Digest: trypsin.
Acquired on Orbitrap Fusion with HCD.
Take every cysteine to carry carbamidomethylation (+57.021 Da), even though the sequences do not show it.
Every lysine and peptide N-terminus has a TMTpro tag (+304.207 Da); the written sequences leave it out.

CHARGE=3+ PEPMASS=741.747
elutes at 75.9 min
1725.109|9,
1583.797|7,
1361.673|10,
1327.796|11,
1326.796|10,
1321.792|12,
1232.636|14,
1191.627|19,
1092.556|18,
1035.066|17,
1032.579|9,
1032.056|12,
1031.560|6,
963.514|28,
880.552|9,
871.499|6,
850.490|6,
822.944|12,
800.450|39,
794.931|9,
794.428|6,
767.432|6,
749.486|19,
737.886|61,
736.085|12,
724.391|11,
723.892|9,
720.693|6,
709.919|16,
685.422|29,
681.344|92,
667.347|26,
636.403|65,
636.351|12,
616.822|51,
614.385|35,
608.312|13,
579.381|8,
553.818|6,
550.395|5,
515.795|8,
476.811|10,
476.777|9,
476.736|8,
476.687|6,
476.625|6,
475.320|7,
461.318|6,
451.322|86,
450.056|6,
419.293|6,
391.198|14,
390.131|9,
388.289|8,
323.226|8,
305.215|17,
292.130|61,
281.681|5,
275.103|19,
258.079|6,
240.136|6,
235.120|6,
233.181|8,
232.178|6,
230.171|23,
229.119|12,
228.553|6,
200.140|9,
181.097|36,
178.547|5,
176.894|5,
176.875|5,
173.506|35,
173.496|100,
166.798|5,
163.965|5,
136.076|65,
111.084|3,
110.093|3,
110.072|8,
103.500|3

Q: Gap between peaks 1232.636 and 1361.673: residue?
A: The spacing of 129.037 matches glutamate (E), whose residue mass is 129.043.

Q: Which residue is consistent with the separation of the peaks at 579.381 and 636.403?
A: The observed gap, 57.022, agrees with the residue mass of glycine (G), 57.021.

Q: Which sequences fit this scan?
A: RHVFGESDELIGQK
Chance of being right: 0.90
Lower-ranked matches: nothing close

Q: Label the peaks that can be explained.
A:
110.072,immonium H
281.681,y2-NH3++
305.215,cleaved tag
451.322,y1
461.318,b1
515.795,b6++
579.381,y2
608.312,b8-NH3++
616.822,b8++
636.403,y3
681.344,b9++
736.085,p-NH3+++
737.886,b10++
749.486,y4
794.428,b11++
794.931,b11++ M+1
822.944,b12++
1232.636,b8
1361.673,b9

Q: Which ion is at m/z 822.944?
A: Assignment for m/z 822.944: b12++, i.e. the first 12 residues (RHVFGESDELIG), charge 2+.

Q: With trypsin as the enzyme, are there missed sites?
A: The enzyme failed to cut after R1, giving a count of 1.

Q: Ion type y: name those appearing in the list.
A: y1, y2, y3 and y4.